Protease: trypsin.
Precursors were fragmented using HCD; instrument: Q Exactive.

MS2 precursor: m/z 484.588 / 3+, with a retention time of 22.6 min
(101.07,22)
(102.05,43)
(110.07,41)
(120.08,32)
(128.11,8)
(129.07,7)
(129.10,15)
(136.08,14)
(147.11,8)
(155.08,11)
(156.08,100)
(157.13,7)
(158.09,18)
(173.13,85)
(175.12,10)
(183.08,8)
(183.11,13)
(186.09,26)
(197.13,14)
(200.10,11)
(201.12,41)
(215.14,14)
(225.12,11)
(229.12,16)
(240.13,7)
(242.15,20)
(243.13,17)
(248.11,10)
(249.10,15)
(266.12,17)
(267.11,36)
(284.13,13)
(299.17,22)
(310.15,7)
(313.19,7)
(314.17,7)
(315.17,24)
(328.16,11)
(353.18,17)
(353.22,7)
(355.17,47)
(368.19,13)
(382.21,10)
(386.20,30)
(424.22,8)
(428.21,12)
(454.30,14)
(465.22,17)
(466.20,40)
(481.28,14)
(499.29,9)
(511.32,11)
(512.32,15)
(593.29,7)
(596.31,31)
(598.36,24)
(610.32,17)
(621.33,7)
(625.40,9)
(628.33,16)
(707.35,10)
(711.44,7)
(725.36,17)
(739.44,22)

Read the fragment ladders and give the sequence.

The neutral mass of the precursor (m/z 484.588, 3+) is 1450.742 Da.

y series, reading in from the C-terminus, initial value water plus a proton (19.018):
y1 156.08: +137.06 = H
y2 284.13: +128.05 = Q
y3 355.17: +71.04 = A
y5 596.31: +241.14 = possibly L/I + Q (order not shown)
y6 725.36: +129.05 = E
From the last y ion to the whole peptide (MH+): 726.39 = an open gap

b series read N-terminus first; origin at a proton (1.007):
b2 201.12: +200.11 = possibly L/I + S, or T + V (order not shown)
b3 315.17: +114.05 = N
b4 386.20: +71.03 = A
b5 499.29: +113.09 = L/I
b6 628.33: +129.04 = E

b 628.33 plus y 725.36 differs from the neutral mass plus two protons by 99.07 = V

Result: <gap 200.11>NALEVE<gap 241.14>AQH, incomplete where a mass is shown. I and L are not distinguished.

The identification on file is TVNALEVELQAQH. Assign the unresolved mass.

TV weighs 200.116, for the gap of 200.11.
LQ weighs 241.143, for the gap of 241.14.
Peptide mass: 1450.742 Da (calculated).

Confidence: confident, 99%
Assignments: y1 at 156.08; a2 at 173.13; y3 at 355.17; imm. E at 102.05; b2 at 201.12; imm. H at 110.07; y4-NH3 at 466.20; y2-NH3 at 267.11; y5 at 596.31; b4 at 386.20; int NA at 186.09; b3 at 315.17; imm. Q at 101.07; int NAL at 299.17; int LQ at 242.15; int NA-CO at 158.09; y2-H2O at 266.12; int LE at 243.13; y4-H2O at 465.22; b6-H2O at 610.32; y6 at 725.36; int EV at 229.12; b6 at 628.33; int LE-CO at 215.14; b5-H2O at 481.28; b4-H2O at 368.19; y2 at 284.13; b2-H2O at 183.11; int NALE at 428.21; int LE-H2O at 225.12; int QAQ at 328.16; int QA at 200.10; y6-H2O at 707.35; b5 at 499.29; int LQA at 313.19; int ALE at 314.17